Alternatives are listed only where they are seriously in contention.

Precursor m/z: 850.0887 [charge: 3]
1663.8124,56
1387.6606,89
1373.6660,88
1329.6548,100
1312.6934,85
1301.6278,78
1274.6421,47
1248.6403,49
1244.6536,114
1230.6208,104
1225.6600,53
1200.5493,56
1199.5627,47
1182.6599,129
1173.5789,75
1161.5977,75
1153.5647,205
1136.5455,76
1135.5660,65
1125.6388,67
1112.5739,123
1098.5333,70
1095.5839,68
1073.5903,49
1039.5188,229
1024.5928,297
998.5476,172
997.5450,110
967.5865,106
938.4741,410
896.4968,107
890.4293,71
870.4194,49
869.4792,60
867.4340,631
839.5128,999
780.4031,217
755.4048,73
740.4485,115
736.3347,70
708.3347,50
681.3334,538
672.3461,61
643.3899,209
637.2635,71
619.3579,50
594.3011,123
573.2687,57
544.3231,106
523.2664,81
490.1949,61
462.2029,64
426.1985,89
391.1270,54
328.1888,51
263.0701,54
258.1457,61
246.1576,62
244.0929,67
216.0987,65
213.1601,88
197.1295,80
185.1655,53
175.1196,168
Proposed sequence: LGTPHIGPPGAYSFNTASVSASGGFR
Confidence: 0.99
Mods: none | Monoisotopic mass: 2547.2506 Da | Mass error: -2.5 ppm | Intensity explained: 42% | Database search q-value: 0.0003 | Taxon: Streptomyces rimosus | Measured neutral mass: 2547.244 Da | Order not shown by the fragments: L1-I6, G7-A11, S22-F25
Fragment assignments: 175.1196 (y1); 523.2664 (y5); 594.3011 (y6); 681.3334 (y7); 780.4031 (y8); 867.4340 (y9); 938.4741 (y10); 1039.5188 (y11); 1153.5647 (y12); 1387.6606 (y14); 619.3579 (b6); 998.5476 (b11); 1248.6403 (b13); 1136.5455 (y12-NH3); 1230.6208 (b13-H2O); 1274.6421 (parent++); 216.0987 (internal NT); 258.1457 (internal ASV); 573.2687 (internal PPGAYS)

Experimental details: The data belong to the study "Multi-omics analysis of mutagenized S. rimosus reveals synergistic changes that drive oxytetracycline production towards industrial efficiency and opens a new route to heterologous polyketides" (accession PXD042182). The sample was obtained from Streptomyces rimosus subsp. rimosus. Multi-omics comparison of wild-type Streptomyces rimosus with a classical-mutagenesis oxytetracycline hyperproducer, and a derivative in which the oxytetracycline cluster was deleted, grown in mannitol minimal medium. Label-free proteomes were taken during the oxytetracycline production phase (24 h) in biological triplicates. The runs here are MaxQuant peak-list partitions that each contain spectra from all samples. Recorded for this sample: material: cells. The digesting enzyme was trypsin. These spectra were measured on Q Exactive HF. Multiply charged fragments may be listed at their singly charged m/z, since the data were charge-deconvoluted.